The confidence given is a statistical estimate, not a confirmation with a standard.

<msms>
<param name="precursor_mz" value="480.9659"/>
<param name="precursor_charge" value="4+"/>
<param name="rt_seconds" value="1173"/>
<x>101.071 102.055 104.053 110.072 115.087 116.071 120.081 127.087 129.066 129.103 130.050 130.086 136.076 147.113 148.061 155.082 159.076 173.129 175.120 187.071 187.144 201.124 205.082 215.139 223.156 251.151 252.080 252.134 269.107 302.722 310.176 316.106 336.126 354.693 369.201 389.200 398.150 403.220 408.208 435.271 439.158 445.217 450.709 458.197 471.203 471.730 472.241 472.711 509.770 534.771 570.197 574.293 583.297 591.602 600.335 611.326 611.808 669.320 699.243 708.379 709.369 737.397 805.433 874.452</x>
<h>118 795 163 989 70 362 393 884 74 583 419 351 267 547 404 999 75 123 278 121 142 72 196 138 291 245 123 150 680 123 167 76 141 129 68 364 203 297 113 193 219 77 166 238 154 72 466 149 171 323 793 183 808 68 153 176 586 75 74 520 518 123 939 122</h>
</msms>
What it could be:
1. MHEGDEGPGHHHKPGLGE	almost certain
Modified residues: none
Chemical formula: C80H117N27O27S
Calculated monoisotopic mass: 1919.8333 Da
Error: +0.6 ppm
Explained intensity: 45%
Precursor neutral mass: 1919.834 Da
Order not fixed by the main ion series: M1-H2, G4-D5, G9-H10, P14-L16
Ion assignments:
148.061 → y1+
205.082 → y2+
472.241 → y5+
600.335 → y6+
737.397 → y7+
369.201 → y7++
874.452 → y8+
534.771 → y10++
583.297 → y11++
389.200 → y11+++
611.808 → y12++
408.208 → y12+++
269.107 → b2+
398.150 → b3+
570.197 → b5+
699.243 → b6+
130.050 → y1-H2O+
187.071 → y2-H2O+
574.293 → y11-H2O++
403.220 → internal HHK
439.158 → internal HEGD
102.055 → immonium E
104.053 → immonium M
110.072 → immonium H

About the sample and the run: The sample was taken from Homo sapiens. Sample details: material: saliva; clinical group: healthy; fraction: 7. Fragmentation was done with HCD.